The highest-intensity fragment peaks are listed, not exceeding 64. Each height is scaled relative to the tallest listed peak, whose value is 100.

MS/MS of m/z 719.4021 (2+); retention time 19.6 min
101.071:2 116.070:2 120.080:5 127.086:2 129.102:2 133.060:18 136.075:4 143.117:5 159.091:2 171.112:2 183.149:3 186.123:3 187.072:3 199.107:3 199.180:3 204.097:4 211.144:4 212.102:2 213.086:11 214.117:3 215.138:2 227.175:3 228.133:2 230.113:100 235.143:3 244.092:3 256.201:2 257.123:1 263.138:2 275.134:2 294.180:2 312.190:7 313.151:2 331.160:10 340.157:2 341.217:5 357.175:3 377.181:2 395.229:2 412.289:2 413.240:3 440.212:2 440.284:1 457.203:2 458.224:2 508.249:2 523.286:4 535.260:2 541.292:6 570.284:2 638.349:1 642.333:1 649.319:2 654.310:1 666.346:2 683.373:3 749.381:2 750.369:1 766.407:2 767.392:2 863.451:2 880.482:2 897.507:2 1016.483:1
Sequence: LLNVNELTPLTPN (prob. 99%)
Molecular formula: C64H108N16O21; Error: +1.5 ppm; Share of listed intensity explained: 76%; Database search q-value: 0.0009; Protein match: Eukaryotic translation initiation factor 2 subunit 3 (eif2s3, Q54XD8); Residues: 16-28; Stretches of unproven order: N5-E6, L7-T8, P9-L10
Fragment assignments: 133.060: y_1, 171.112: internal TP-CO, 183.149: internal PL-CO, 186.123: internal NV-CO, 199.107: internal TP, 199.180: a_2, 211.144: internal PL, 212.102: y_2-H2O, 213.086: y_2-NH3, 214.117: internal NV, 215.138: internal LT, 227.175: b_2, 228.133: internal LN, 230.113: y_2, 244.092: internal NE, 294.180: internal LTP-H2O, 312.190: internal LTP, 313.151: y_3-H2O, 331.160: y_3, 341.217: b_3, 357.175: internal NEL, 412.289: a_4, 413.240: internal TPLT, 440.284: b_4, 457.203: internal NVNE, 458.224: internal NELT, 523.286: y_5-H2O, 541.292: y_5, 666.346: b_6-NH3, 683.373: b_6, 880.482: b_8-NH3, 897.507: b_8

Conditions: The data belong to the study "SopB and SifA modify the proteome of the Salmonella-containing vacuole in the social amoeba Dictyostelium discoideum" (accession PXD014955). Organisms in this study: Dictyostelium discoideum and Salmonella enterica subsp. enterica serovar Typhimurium str. 14028S. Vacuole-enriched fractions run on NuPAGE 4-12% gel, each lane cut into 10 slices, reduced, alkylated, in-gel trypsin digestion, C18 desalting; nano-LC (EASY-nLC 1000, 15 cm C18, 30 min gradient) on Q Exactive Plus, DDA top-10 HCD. Experimental condition: fraction: gel slice 6. The protease here was trypsin. The spectra were recorded with HCD fragmentation.